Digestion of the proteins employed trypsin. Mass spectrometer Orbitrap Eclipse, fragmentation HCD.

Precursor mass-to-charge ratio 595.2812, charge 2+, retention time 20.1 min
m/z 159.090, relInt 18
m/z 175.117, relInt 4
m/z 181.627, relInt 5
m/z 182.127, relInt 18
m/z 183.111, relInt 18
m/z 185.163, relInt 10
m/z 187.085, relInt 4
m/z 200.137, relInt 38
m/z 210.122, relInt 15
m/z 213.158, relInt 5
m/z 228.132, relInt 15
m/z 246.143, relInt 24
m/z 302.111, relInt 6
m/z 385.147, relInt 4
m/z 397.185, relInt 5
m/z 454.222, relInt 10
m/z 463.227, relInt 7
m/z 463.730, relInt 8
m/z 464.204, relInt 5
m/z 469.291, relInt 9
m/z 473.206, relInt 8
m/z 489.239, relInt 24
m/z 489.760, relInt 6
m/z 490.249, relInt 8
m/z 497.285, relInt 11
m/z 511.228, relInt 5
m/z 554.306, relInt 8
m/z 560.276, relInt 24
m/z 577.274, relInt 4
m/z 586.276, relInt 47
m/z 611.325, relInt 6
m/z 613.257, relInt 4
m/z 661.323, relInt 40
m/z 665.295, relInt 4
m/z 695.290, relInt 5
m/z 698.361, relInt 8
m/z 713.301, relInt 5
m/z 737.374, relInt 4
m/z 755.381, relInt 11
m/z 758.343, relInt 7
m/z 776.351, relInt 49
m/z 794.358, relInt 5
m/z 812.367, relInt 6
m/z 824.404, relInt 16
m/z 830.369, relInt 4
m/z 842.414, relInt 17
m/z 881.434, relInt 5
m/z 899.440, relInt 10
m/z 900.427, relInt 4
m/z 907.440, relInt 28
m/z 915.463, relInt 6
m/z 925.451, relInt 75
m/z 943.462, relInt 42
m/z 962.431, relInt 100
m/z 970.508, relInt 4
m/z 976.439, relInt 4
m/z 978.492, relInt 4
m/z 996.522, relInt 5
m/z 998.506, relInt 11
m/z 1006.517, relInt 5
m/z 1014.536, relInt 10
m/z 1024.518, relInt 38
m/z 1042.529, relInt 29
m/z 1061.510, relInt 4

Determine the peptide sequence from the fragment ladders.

The precursor at m/z 595.2812 with charge 2+ has a neutral mass of 1188.548 Da.

y-ion series, C-terminus onward, starting at 19.018 (water plus a proton):
y1 175.117: +156.099 = R
y(n) 489.239: +314.122 = possibly Q + W (order not shown)
y(n) 560.276: +71.037 = A
y(n) 661.323: +101.047 = T
y(n) 776.351: +115.028 = D
y(n) 962.431: +186.080 = W
From the last y ion up to MH+: 227.12 = possibly A + R, or L/I + N, or Q + V (order not shown)

We read the b series from the N-terminus, starting from a proton (1.007):
b2 228.132: +227.125 = possibly A + R, or L/I + N, or Q + V (order not shown)
b(n) 758.343: +530.211 = a stretch of undetermined residues
Delta (MH+ - H2O - last b): 413.20 = a stretch of undetermined residues

Across the two ladders, b 758.343 to the complement of y 489.239: 57.02 = G
Across the two ladders, b 758.343 to the complement of y 175.117: 257.10 = possibly A + W, or C(+57.02) + P, or E + Q (order not shown)

Sequence with mass gaps: <gap 227.125>WDTAG<gap 257.10>R.

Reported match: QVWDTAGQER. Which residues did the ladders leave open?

227.125: QV, 227.127 by calculation
257.10: QE, 257.101 by calculation
The whole peptide comes to 1188.552 Da, against 1188.548 measured.

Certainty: firm
Labelled peaks: imm W = 159.090; y1 = 175.117; a2 = 200.137; b2-H2O = 210.122; b2 = 228.132; WD internal = 302.111; b3-NH3 = 397.185; y8-NH3^2 = 473.206; y4 = 489.239; b4-H2O = 511.228; y5 = 560.276; prec-H2O^2 = 586.276; b5-NH3 = 613.257; y6 = 661.323; b7 = 758.343; y7 = 776.351; y8 = 962.431